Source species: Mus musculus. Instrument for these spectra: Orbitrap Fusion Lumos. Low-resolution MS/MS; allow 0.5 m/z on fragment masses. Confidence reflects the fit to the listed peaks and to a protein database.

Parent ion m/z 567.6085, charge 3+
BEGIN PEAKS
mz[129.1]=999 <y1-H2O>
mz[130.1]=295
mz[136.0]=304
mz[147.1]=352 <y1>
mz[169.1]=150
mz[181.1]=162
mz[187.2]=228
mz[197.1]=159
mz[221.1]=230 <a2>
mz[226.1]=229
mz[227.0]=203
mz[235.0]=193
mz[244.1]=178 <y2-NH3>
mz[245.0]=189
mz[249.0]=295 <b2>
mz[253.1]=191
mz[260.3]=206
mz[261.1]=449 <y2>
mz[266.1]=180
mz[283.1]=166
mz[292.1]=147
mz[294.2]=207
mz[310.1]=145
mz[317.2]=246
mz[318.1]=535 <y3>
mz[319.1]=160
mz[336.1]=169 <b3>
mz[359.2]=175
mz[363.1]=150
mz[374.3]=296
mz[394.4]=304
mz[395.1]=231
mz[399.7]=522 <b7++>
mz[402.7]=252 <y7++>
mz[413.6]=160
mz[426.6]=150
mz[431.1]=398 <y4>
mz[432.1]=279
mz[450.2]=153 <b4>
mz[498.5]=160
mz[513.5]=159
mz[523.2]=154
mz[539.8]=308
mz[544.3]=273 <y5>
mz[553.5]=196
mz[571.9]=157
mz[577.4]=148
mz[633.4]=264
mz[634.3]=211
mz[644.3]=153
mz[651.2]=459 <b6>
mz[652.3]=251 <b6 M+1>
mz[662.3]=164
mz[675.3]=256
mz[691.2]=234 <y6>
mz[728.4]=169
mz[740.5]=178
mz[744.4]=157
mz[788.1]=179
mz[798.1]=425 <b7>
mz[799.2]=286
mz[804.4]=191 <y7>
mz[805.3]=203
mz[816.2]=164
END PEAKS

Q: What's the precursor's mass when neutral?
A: Mass (neutral) 1699.804 Da, computed as (m/z − 1.00728) × 3.

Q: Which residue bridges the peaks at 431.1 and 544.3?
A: The step is 113.2; leucine or isoleucine (L/I) has residue mass 113.1 and matches it.

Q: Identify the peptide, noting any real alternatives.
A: [Ammonia-loss]-QHSNSNM[Oxidation]VIM[Oxidation]LIGNK
ID confidence: high, 99%
Competing matches: none close

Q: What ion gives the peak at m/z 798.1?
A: Peak at m/z 798.1, assigned b7: the first 7 residues (QHSNSNM), charge 1+.